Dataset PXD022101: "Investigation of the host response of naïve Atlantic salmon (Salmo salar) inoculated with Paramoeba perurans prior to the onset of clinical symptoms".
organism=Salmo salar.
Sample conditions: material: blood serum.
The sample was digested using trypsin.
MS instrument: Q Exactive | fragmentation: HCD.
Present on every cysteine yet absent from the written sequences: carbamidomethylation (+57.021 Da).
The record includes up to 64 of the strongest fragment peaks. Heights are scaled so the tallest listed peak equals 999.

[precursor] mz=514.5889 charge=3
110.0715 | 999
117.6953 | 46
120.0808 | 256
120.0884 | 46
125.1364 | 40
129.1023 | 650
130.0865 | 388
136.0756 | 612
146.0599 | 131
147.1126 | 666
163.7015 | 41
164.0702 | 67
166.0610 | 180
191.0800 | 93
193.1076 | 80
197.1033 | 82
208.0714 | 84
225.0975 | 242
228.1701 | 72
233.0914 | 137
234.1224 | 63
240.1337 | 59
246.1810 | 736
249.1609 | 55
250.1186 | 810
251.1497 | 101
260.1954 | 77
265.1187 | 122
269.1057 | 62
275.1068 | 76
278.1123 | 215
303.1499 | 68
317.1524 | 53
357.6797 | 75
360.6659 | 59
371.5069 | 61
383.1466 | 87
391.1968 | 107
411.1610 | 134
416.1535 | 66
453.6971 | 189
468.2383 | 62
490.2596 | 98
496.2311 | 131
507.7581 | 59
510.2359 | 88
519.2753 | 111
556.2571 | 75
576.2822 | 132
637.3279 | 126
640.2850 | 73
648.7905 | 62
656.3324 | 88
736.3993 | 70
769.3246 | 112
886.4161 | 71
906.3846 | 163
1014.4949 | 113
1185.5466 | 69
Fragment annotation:
147.1126 y1 +K
246.1810 y2 +V
519.2753 y5 +SAD
656.3324 y6 +H
1014.4949 y9 +MNI
507.7581 y9++
576.2822 y10++ +H
278.1123 b2 +NY
391.1968 b3 +I
886.4161 b7
648.7905 b11++
129.1023 y1-H2O
130.0865 y1-NH3
228.1701 y2-H2O
640.2850 b11-NH3++
250.1186 a2
197.1033 int. HS-CO
225.0975 int. HS
251.1497 int. IH
269.1057 int. HM
383.1466 int. HMN
411.1610 int. HSAD
496.2311 int. IHMN
110.0715 imm H
136.0756 imm Y
Assignment: NYIHMNIHSADVK (confidence 0.99)
Formula: C67H104N20O20S
Theoretical neutral mass: 1540.7456 Da
Bond coverage: 7 of 12
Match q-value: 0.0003
Protein match: LOW QUALITY PROTEIN: complement C3 (LOC106586139, A0A1S3PMF1)
Organism: Salmo salar